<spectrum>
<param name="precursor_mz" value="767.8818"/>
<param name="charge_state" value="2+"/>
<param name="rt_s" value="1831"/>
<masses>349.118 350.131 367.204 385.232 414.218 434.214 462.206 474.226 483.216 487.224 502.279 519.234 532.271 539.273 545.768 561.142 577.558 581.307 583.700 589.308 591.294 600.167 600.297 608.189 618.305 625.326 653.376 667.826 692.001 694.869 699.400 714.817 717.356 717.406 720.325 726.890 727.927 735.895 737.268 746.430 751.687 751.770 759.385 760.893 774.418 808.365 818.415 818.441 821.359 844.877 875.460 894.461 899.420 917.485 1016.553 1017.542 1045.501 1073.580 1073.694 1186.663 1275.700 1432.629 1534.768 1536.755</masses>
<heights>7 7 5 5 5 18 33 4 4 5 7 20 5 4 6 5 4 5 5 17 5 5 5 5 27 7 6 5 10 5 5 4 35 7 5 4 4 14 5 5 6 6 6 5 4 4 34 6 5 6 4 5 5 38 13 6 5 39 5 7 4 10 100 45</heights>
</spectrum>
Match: M[+15.9949]SNIGVVTGAN[+0.9840]GEIR, favoured
Observed mass: 1533.749 Da
Peaks accounted for: 589.308 [y5], 917.485 [y9], 1016.553 [y10 +V], 1073.580 [y11 +G], 1186.663 [y12 +I], 349.118 [b3 +M[+15.9949]SN], 462.206 [b4 +I], 519.234 [b5 +G], 618.305 [b6 +V], 717.356 [b7 +V], 818.415 [b8 +T], 600.297 [b6-H2O], 434.214 [a4], 735.895 [precursor-CH4SO 2+], 759.385 [precursor-NH3 2+], 1534.768 [precursor]

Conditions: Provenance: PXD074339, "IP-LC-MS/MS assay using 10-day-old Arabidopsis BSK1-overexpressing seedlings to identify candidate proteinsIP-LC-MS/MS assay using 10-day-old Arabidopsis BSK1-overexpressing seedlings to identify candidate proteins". This sample is of Arabidopsis thaliana origin. Conditions of this sample: material: seedlings; time: 10 days; extract: anti-GFP immunoprecipitation. Cleaved with trypsin. Acquisition details: instrument timsTOF Pro, fragmentation CID.